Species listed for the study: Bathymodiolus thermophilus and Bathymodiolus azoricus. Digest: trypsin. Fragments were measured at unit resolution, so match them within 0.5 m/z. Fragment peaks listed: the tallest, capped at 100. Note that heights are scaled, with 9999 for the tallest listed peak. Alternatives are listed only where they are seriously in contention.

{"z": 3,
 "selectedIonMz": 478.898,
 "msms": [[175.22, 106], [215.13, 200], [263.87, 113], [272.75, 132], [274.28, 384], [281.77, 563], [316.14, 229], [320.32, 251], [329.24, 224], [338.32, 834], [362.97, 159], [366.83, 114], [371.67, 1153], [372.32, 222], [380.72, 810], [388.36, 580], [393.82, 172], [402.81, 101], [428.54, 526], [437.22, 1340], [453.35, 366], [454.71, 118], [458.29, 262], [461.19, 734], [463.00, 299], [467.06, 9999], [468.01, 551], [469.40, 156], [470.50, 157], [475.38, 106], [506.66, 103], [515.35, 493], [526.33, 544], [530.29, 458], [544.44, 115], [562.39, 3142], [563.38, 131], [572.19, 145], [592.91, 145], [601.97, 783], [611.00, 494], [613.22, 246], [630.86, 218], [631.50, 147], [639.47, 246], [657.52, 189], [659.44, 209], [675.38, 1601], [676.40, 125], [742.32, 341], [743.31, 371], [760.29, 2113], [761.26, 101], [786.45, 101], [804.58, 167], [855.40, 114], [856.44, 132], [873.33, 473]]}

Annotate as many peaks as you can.
215.13 is b2, 281.77 is y5^2+, 338.32 is y6^2+, 371.67 is b7-H2O^2+, 380.72 is b7^2+, 388.36 is y3, 437.22 is b8^2+, 453.35 is y8^2+, 458.29 is y4-NH3, 515.35 is b10-H2O^2+, 530.29 is b5, 562.39 is y5, 563.38 is y5 13C, 611.00 is y11^2+, 630.86 is b12^2+, 675.38 is y6, 676.40 is y6 13C, 742.32 is b7-H2O, 760.29 is b7, 761.26 is b7 13C, 873.33 is b8

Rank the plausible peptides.
VDSNNTELSSNVR
Confidence: secure, 99%

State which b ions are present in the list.
b2, b5, b7, b8 and b12.

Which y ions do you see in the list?
y3, y5, y6, y8 and y11.

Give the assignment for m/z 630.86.
The peak at m/z 630.86 is the ion b12^2+, which here means the first 12 residues (VDSNNTELSSNV), charge 2+.

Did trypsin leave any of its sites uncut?
None were missed.